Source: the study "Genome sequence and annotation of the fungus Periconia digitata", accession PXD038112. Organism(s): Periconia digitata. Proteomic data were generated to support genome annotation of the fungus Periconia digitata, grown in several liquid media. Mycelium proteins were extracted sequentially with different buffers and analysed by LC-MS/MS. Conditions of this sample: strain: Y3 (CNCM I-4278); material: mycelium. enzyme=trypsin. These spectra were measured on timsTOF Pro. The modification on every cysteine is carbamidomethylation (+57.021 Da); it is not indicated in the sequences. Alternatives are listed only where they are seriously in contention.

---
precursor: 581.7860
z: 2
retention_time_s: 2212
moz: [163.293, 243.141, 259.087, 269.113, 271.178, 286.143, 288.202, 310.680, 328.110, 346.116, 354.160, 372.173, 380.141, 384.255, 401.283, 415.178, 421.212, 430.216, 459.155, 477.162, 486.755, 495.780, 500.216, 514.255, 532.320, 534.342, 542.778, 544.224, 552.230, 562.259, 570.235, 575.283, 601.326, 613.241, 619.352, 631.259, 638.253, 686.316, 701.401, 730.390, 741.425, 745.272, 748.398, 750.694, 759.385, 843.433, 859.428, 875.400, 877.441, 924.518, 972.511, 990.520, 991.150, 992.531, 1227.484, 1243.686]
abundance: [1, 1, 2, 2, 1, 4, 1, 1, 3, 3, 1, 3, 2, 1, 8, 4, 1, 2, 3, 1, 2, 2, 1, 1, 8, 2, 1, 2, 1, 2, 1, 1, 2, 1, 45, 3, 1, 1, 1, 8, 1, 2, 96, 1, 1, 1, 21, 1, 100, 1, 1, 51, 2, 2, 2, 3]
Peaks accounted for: y(2) at 288.202, y(3) at 401.283, y(4) at 532.320, y(5) at 619.352, y(6) at 748.398, y(7) at 877.441, y(8) at 990.520, b(2) at 286.143, b(3) at 415.178, b(4) at 544.224, b(5) at 631.259, y(2)-17 at 271.178, y(3)-17 at 384.255, y(6)-18 at 730.390, y(7)-18 at 859.428, y(7)-18^2 at 430.216, y(8)-18 at 972.511, y(8)-18^2 at 486.755, b(5)-18 at 613.241, LEE internal at 372.173, EESM internal at 477.162
Assignment: [Carbamyl]-ELEESMLLR (fairly confident)
Modified residues: carbamylation on the N-terminus | Chemical formula: C48H83N13O18S | Theoretical neutral mass: 1161.5700 Da | Explained intensity: 87% | Backbone bonds with an ion: 7 of 8 | Protein match: NAD(P)-binding protein (PDIGIT_LOCUS2719, A0A9W4XR56) | Residues: 279-287 | Precursor neutral mass: 1161.557 Da | Order not shown by the fragments: L8-R9